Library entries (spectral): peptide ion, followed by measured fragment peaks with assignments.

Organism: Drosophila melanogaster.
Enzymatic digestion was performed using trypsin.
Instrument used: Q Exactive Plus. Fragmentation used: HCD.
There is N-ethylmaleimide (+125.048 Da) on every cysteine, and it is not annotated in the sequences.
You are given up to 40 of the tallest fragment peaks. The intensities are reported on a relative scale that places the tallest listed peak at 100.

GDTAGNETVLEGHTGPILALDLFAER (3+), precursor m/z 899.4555
	peak 256.093 41 b3-H2O
	peak 272.172 36
	peak 274.103 38 b3
	peak 299.135 14
	peak 327.130 32 b4-H2O
	peak 345.140 9 b4
	peak 402.162 9 b5
	peak 499.178 14 b6-NH3
	peak 522.267 13 y4
	peak 628.222 10 b7-NH3
	peak 635.352 33 y5
	peak 645.248 10 b7
	peak 720.432 9
	peak 750.379 28 y6
	peak 776.928 11 y14 2+
	peak 777.953 9
	peak 796.436 9 y15-H2O 2+
	peak 805.438 31 y15 2+
	peak 860.957 11 y16-H2O 2+
	peak 863.463 27 y7
	peak 869.961 25 y16 2+
	peak 926.503 58 y17 2+
	peak 934.499 44 y8
	peak 976.037 35 y18 2+
	peak 1017.560 18 y19-H2O 2+
	peak 1026.561 64 y19 2+
	peak 1047.584 28 y9
	peak 1057.565 23
	peak 1082.075 14 y20-H2O 2+
	peak 1091.082 28 y20 2+
	peak 1114.611 11
	peak 1148.104 33 y21 2+
	peak 1167.611 16 y22-H2O 2+
	peak 1168.107 25 y22-NH3 2+
	peak 1176.614 100 y22 2+
	peak 1212.132 31 y23 2+
	peak 1257.725 25 y11
	peak 1314.744 45 y12
	peak 1415.791 35 y13
	peak 1609.870 15 y15
Certainty: very high, 99%

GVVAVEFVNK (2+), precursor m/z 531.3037
	peak 74.061 8
	peak 84.045 9 Imm-E-H2O
	peak 84.081 19 Imm-K-NH3
	peak 86.097 67
	peak 97.170 20
	peak 102.055 8 Imm-E
	peak 110.072 26
	peak 120.081 12 Imm-F
	peak 129.102 100 a2
	peak 136.076 7
	peak 143.118 24 int VA-CO
	peak 147.113 17 y1
	peak 157.097 56 b2
	peak 169.097 7
	peak 171.113 29 int VA
	peak 175.119 9
	peak 186.124 42 int VN-CO
	peak 211.144 18
	peak 214.119 11 int VN
	peak 239.114 7
	peak 256.166 44 b3
	peak 261.156 20 y2
	peak 296.172 9
	peak 327.203 14 b4
	peak 360.224 12 y3
	peak 447.224 10 int AVEF
	peak 474.257 7
	peak 507.293 21 y4
	peak 523.792 13
	peak 580.333 12
	peak 615.850 8
	peak 618.326 9 y5-H2O
	peak 636.334 28 y5
	peak 712.891 10
	peak 735.403 45 y6
	peak 747.356 10
	peak 806.441 56 y7
	peak 834.952 8
	peak 846.425 16
	peak 905.511 21 y8
Certainty: very high, 99%

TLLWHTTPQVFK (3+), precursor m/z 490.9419
	peak 102.055 11
	peak 110.072 16 Imm-H
	peak 120.081 69 Imm-F
	peak 129.103 24 y1-H2O
	peak 130.065 11
	peak 130.086 8 y1-NH3
	peak 136.076 7
	peak 141.102 7
	peak 143.118 6
	peak 147.113 17 y1
	peak 157.134 5
	peak 159.092 6 Imm-W
	peak 175.119 7
	peak 187.144 100 a2
	peak 199.180 7
	peak 215.139 23 b2
	peak 272.175 6
	peak 275.176 4
	peak 294.181 9 y2
	peak 324.145 5 int WH
	peak 437.230 10 int LWH
	peak 470.256 19 y8-H2O 2+
	peak 479.262 34 y8 2+
	peak 481.257 4
	peak 556.290 6
	peak 563.296 6 y9-H2O 2+
	peak 563.791 6 y9-NH3 2+
	peak 572.301 9 y9 2+
	peak 618.362 15 y5
	peak 619.838 9 y10-H2O 2+
	peak 628.843 17 y10 2+
	peak 665.388 7
	peak 685.385 6 y11 2+
	peak 702.342 11
	peak 719.410 9 y6
	peak 764.453 5
	peak 803.387 7
	peak 820.458 17 y7
	peak 831.380 20
	peak 957.517 10 y8
Certainty: very high, 99%

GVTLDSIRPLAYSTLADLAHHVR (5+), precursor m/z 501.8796
	peak 175.119 12 y1
	peak 187.144 100 int TL-CO
	peak 201.124 5 int VT
	peak 215.139 22 int TL
	peak 258.145 9 b3
	peak 274.187 10 y2
	peak 274.656 15 y4 2+
	peak 300.156 10 int LAD
	peak 310.175 8 y5 2+
	peak 330.166 5 int TLD
	peak 366.717 17 y6 2+
	peak 411.246 28 y3
	peak 424.230 21 y7 2+
	peak 459.749 63 y8 2+
	peak 491.071 6
	peak 491.272 7
	peak 491.472 6
	peak 516.291 37 y9 2+
	peak 548.305 35 y4
	peak 553.322 12 b11-H2O 2+
	peak 566.815 21 y10 2+
	peak 592.321 14
	peak 610.331 19 y11 2+
	peak 619.342 28 y5
	peak 662.035 7
	peak 674.041 14 y18 3+
	peak 682.390 6
	peak 700.376 32
	peak 706.379 11
	peak 712.383 51 y19 3+
	peak 732.427 13 y6
	peak 753.425 21
	peak 847.453 18 y7
	peak 916.489 10
	peak 918.490 24 y8
	peak 967.559 10
	peak 985.507 8
	peak 1031.575 6 y9
	peak 1104.567 6
	peak 1123.646 7 b11
Certainty: very high, 99%

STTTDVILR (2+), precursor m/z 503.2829
	peak 70.066 37
	peak 72.082 35 Imm-V
	peak 74.061 39 Imm-T
	peak 84.045 26
	peak 84.081 39
	peak 86.097 93 Imm-L/I
	peak 101.072 26
	peak 110.072 51
	peak 116.071 39
	peak 120.081 20
	peak 129.102 65
	peak 130.087 20
	peak 136.076 18
	peak 143.082 39
	peak 147.113 25
	peak 161.092 52 a2
	peak 167.056 47
	peak 171.077 29 b2-H2O
	peak 173.129 14
	peak 175.119 40 y1
	peak 185.092 20 int TT-H2O
	peak 189.087 46 b2
	peak 203.102 17 int TT
	peak 239.095 17
	peak 248.160 22
	peak 272.124 26 b3-H2O
	peak 288.203 20 y2
	peak 299.062 100
	peak 344.976 15
	peak 359.028 16
	peak 391.232 17
	peak 400.237 14 y7-H2O 2+
	peak 401.288 24 y3
	peak 415.037 31
	peak 441.755 28
	peak 485.273 20
	peak 500.356 31 y4
	peak 615.383 52 y5
	peak 716.430 63 y6
	peak 817.478 84 y7
Certainty: very high, 99%